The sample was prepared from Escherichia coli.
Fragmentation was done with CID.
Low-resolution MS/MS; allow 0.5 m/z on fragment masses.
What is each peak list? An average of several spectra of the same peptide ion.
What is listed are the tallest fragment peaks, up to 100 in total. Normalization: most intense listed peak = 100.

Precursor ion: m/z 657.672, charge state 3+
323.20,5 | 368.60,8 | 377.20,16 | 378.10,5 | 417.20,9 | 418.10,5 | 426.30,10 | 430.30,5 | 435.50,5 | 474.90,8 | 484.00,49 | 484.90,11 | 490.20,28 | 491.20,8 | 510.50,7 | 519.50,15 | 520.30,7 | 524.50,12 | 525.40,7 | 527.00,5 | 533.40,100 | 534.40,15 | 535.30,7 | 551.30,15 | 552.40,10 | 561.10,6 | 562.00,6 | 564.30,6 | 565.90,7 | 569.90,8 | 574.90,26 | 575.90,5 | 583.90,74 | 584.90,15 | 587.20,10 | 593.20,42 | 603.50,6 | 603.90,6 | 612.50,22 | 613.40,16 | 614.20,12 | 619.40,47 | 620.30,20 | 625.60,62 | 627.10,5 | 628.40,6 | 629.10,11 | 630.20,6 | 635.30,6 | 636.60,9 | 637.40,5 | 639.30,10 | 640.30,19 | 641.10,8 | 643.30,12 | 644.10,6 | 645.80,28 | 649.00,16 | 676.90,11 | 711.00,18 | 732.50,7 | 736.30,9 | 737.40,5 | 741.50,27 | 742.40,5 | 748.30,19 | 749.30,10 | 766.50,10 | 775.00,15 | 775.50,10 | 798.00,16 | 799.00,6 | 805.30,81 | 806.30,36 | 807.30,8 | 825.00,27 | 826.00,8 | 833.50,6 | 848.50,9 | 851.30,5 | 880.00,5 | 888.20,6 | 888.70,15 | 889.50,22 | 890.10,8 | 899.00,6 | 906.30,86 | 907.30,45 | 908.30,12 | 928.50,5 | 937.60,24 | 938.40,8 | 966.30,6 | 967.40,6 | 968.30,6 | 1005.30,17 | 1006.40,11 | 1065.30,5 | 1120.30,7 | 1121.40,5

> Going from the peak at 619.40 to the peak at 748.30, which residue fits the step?
The spacing comes out at 128.90. That corresponds to glutamate (E), residue mass 129.04.

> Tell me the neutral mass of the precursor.
Take the m/z, subtract 1.00728, multiply what remains by 3, and you get 1969.994 Da.

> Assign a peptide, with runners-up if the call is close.
PPKVEGKDDVTGEELTTR, 99%

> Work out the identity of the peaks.
b10^2 at 533.40, y8 at 906.30, y7 at 805.30, b11^2 at 583.90, y17^3 at 625.60, b9^2 at 484.00, y5 at 619.40, y8 iso1 at 907.30, y16^3 at 593.20, y7 iso1 at 806.30, y4 at 490.20, b14^2 at 741.50, y15^2 at 825.00, b11-H2O^2 at 574.90, y17^2 at 937.60, b12^2 at 612.50, y5 iso1 at 620.30, y6 at 748.30, y13^2 at 711.00, b15^2 at 798.00, y3 at 377.20, b5 at 551.30, b13^2 at 676.90, y14^2 at 775.50, b8^2 at 426.30, y6 iso1 at 749.30, b16^2 at 848.50, b7 at 736.30, y4 iso1 at 491.20, b7^2 at 368.60, b17^2 at 899.00, b3 at 323.20, b7 iso1 at 737.40, b8 at 851.30, y3 iso1 at 378.10

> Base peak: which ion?
What appears at m/z 533.40 is b10^2, namely the first 10 residues (PPKVEGKDDV), charge 2+.